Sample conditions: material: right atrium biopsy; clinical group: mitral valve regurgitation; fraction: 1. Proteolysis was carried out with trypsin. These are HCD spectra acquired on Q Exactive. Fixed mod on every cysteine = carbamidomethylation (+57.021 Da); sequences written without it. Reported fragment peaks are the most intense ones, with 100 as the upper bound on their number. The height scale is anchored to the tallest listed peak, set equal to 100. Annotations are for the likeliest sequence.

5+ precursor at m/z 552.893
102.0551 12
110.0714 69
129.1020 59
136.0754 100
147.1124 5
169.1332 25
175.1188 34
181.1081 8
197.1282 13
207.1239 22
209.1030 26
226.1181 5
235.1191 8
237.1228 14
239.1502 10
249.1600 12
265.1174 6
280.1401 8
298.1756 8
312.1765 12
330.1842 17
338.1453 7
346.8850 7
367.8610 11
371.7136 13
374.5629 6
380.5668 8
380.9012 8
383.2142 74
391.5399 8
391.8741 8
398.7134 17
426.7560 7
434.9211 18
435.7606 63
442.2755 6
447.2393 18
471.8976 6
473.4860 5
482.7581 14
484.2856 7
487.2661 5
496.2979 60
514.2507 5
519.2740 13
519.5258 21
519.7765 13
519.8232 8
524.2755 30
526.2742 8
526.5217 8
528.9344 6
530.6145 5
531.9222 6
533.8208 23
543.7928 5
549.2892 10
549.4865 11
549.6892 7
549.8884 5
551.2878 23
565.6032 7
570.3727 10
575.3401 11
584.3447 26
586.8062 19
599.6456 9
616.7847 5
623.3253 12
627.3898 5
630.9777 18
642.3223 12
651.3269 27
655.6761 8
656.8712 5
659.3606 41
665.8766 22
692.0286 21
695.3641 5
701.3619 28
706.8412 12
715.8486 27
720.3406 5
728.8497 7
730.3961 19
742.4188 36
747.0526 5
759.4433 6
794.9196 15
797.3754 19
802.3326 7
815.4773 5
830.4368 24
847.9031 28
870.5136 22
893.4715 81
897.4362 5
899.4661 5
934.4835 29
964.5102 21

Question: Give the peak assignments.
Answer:
  175.1188 y1
  312.1765 y2
  383.2142 y3
  496.2979 y4
  659.3606 y5
  330.1842 y5^2
  398.7134 y6^2
  893.4715 y7
  447.2393 y7^2
  964.5102 y8
  482.7581 y8^2
  551.2878 y9^2
  367.8610 y9^3
  586.8062 y10^2
  391.5399 y10^3
  651.3269 y11^2
  715.8486 y12^2
  797.3754 y13^2
  531.9222 y13^3
  847.9031 y14^2
  565.6032 y14^3
  897.4362 y15^2
  630.9777 y16^3
  442.2755 b4
  570.3727 b5
  627.3898 b6
  742.4188 b7
  371.7136 b7^2
  870.5136 b8
  435.7606 b8^2
  484.2856 b9^2
  533.8208 b10^2
  584.3447 b11^2
  665.8766 b12^2
  730.3961 b13^2
  487.2661 b13^3
  794.9196 b14^2
  830.4368 b15^2
  599.6456 b16^3
  934.4835 b17^2
  623.3253 b17^3
  655.6761 b18^3
  701.3619 b19^3
  642.3223 y11-18^2
  706.8412 y12-18^2
  239.1502 b2-17
  426.7560 b8-18^2
  575.3401 b11-18^2
  656.8712 b12-18^2
  549.2892 precursor-18^5
  549.4865 precursor-17^5
  169.1332 int PV-28
  181.1081 int AH-28
  197.1282 int PV
  207.1239 int PH-28
  209.1030 int AH
  235.1191 int PH
  237.1228 int TY-28
  265.1174 int TY
  280.1401 int AHA
  298.1756 int PVT
  338.1453 int EAH
  102.0551 E immonium
  110.0714 H immonium
  136.0754 Y immonium
  391.8741 y10^3 iso1
  549.6892 precursor-17^5 iso1
  549.8884 precursor-17^5 iso2

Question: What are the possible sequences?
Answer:
#1 VRVSKGDKPVTYEEAHAPHYIAHR, 0.99

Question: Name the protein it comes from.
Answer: Small ribosomal subunit protein uS3m (MRPS24, Q96EL2), residues 42 to 65.